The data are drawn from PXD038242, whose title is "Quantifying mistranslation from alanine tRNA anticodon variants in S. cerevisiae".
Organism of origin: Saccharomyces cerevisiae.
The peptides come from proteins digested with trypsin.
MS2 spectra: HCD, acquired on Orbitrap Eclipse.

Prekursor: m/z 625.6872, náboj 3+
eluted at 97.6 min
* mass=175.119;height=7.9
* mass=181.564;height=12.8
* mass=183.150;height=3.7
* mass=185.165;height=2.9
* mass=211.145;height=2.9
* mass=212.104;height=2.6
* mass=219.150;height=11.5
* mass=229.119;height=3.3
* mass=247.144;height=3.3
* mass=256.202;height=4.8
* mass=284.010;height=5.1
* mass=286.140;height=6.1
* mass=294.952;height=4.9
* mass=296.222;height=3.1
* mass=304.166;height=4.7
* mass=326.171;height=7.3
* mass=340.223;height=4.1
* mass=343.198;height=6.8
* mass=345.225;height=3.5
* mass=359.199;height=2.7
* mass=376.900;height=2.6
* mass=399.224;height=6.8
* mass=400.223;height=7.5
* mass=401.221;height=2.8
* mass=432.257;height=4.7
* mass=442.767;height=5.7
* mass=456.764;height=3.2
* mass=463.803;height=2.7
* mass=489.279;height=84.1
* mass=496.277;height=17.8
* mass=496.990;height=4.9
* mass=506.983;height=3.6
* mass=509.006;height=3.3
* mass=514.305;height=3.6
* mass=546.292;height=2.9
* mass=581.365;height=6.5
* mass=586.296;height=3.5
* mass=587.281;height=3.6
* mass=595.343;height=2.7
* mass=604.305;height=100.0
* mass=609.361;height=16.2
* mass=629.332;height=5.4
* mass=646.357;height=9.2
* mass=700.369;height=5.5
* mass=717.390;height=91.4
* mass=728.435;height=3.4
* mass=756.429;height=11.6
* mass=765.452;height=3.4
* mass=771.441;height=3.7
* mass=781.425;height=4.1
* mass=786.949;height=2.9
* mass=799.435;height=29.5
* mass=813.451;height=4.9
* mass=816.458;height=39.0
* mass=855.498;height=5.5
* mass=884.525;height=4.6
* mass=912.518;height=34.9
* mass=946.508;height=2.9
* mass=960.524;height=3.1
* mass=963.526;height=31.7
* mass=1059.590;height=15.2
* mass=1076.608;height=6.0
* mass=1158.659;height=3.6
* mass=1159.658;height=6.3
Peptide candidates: {"VGFPLDK[+42.0106]IFVIDGSK[+42.0106]R": "90%"}
Chemical formula: C88H139N21O24; Calculated monoisotopic mass: 1874.0302 Da; Precursor mass error: +5.1 ppm; Matched intensity: 84%; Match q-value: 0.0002; From protein: CAAX prenyl protease 1 (STE24, P47154); Organism: Saccharomyces cerevisiae; Order taken from the database: V1-F3
Interpreted peaks: y1+ at 175.119 | internal-PL-CO at 183.150 | internal-PL at 211.145 | internal-FV-CO at 219.150 | internal-LD at 229.119 | internal-FV at 247.144 | internal-DK[+42.0106] at 286.140 | b3+ at 304.166 | internal-PLD at 326.171 | y2+ at 345.225 | y6++ at 359.199 | internal-LDK[+42.0106] at 399.224 | b7++ at 400.223 | b4+ at 401.221 | y3+ at 432.257 | b8++ at 456.764 | y4+ at 489.279 | internal-PLDK[+42.0106] at 496.277 | b5+ at 514.305 | internal-DK[+42.0106]IF at 546.292 | y5-H2O+ at 586.296 | y5-NH3+ at 587.281 | y5+ at 604.305 | internal-PLDK[+42.0106]I at 609.361 | b6+ at 629.332 | y6-NH3+ at 700.369 | y6+ at 717.390 | internal-PLDK[+42.0106]IF at 756.429 | a7+ at 771.441 | b7-H2O+ at 781.425 | b7+ at 799.435 | y7+ at 816.458 | a8+ at 884.525 | b8+ at 912.518 | y8-NH3+ at 946.508 | y8+ at 963.526 | b9+ at 1059.590 | y9+ at 1076.608 | b10+ at 1158.659